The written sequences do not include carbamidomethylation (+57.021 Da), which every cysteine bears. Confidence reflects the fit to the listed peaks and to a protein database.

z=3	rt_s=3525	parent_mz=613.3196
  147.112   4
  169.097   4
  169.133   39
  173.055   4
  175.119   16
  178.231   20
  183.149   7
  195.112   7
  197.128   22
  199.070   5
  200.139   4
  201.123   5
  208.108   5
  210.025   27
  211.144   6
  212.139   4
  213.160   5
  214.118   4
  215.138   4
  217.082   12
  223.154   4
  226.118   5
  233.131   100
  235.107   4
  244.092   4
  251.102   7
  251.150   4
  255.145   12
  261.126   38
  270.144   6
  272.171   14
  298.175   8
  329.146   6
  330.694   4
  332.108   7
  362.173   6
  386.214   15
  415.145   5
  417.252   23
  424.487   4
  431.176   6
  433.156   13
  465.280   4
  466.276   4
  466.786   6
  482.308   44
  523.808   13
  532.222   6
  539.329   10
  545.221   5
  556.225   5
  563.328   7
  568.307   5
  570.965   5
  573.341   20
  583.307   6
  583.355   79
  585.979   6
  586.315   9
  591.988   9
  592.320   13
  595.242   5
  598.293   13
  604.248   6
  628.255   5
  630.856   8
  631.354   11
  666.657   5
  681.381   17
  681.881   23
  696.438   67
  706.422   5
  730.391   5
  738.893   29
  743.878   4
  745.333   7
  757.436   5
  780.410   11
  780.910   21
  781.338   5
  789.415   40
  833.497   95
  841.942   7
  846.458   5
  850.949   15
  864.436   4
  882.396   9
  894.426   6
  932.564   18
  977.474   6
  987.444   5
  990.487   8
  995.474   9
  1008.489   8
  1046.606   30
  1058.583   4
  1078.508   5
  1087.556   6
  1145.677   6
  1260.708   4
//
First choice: M(+15.99)LTN(+0.98)TDVNVHITPLPR - 98%
Theoretical neutral mass: 1836.9404 Da
Cleavages seen: 13 of 15
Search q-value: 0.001
Order not shown by the fragments: M1-L2, P13-L14
Ions assigned: y1 = 175.119 | int(PL-CO) = 183.149 | b2-CH4SO = 197.128 | int(TN(+0.98)-H2O) = 199.070 | int(PL) = 211.144 | int(VN) = 214.118 | int(LT) = 215.138 | int(TN(+0.98)) = 217.082 | int(HI-CO) = 223.154 | a2 = 233.131 | int(HI) = 251.150 | y2-NH3 = 255.145 | b2 = 261.126 | y2 = 272.171 | b3-CH4SO = 298.175 | int(DVN) = 329.146 | int(N(+0.98)TD) = 332.108 | b3 = 362.173 | y7 2+ = 417.252 | int(N(+0.98)TDV) = 431.176 | int(TN(+0.98)TD) = 433.156 | y4-NH3 = 465.280 | y8 2+ = 466.786 | y4 = 482.308 | y9 2+ = 523.808 | y10 2+ = 573.341 | y5 = 583.355 | precursor-CH4SO 3+ = 591.988 | precursor-CH4SO 3+ isotope = 592.320 | y11 2+ = 630.856 | y11 2+ isotope = 631.354 | y12 2+ = 681.381 | y12 2+ isotope = 681.881 | y6 = 696.438 | y13 2+ = 738.893 | y14-H2O 2+ = 780.410 | y14-NH3 2+ = 780.910 | y14 2+ = 789.415 | y7 = 833.497 | y8 = 932.564 | b9-H2O = 987.444 | y9 = 1046.606 | b10-CH4SO = 1078.508 | y10 = 1145.677 | y11 = 1260.708

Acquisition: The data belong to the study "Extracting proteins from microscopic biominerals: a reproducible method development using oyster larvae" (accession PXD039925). Sample organism: Magallana hongkongensis. Digested with trypsin. The measurements used Orbitrap Fusion Lumos as the mass spectrometer and HCD for fragmentation.